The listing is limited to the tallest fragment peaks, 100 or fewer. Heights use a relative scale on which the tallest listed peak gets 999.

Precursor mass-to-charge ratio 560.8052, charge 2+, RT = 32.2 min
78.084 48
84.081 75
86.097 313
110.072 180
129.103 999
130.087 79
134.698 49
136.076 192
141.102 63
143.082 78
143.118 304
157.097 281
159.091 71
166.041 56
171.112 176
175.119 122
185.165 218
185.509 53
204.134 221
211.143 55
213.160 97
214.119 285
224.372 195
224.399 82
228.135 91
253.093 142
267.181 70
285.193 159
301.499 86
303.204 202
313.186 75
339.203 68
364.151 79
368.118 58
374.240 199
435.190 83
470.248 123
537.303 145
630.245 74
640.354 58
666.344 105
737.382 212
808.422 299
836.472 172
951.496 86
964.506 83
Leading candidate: unknown
Observed mass: 1119.596 Da

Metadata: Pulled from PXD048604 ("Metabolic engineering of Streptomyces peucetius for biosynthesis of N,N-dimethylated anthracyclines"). Organism(s): Streptomyces peucetius subsp. caesius. The sample was digested using trypsin. Fragmentation: HCD; instrument: Q Exactive HF.